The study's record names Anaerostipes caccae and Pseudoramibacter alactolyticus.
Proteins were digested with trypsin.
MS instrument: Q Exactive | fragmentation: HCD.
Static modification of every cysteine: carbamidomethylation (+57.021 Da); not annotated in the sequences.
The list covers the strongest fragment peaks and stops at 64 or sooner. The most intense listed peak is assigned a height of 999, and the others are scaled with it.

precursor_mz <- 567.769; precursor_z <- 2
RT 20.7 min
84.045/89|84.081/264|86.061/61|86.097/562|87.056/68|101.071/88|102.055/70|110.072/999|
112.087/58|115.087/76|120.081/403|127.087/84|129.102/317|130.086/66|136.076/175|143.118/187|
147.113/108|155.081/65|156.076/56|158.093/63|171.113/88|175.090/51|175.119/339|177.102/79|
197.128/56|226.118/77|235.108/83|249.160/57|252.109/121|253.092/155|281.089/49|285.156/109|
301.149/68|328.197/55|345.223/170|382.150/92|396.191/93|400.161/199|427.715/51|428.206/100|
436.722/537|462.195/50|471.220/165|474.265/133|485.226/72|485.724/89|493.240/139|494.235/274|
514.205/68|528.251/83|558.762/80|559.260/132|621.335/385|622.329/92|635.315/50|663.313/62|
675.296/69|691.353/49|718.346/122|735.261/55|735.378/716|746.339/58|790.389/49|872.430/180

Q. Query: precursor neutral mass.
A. It is 1133.523 Da, since (m/z − 1.00728) × 2 gives that value.

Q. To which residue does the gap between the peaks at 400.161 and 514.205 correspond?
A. For a gap of 114.044, the match is asparagine (N), with residue mass 114.043.

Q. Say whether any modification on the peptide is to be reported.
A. No modification to report.

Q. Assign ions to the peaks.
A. 175.119 = y1 | 345.223 = y3 | 474.265 = y4 | 621.335 = y5 | 735.378 = y6 | 872.430 = y7 | 436.722 = y7²⁺ | 494.235 = y8²⁺ | 400.161 = b3 | 514.205 = b4 | 158.093 = y1-NH3 | 328.197 = y3-NH3 | 718.346 = y6-NH3 | 427.715 = y7-H2O²⁺ | 428.206 = y7-NH3²⁺ | 485.226 = y8-H2O²⁺ | 485.724 = y8-NH3²⁺ | 382.150 = b3-H2O | 235.108 = a2 | 558.762 = parent-H2O²⁺ | 559.260 = parent-NH3²⁺ | 143.118 = int. AV-CO | 171.113 = int. AV | 252.109 = int. HN | 253.092 = int. DH | 462.195 = int. NFEA | 84.045 = immonium E-H2O | 87.056 = immonium N | 102.055 = immonium E | 110.072 = immonium H | 112.087 = immonium R-NH3 | 120.081 = immonium F

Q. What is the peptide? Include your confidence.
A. FDHNFEAVR (prob. 99%)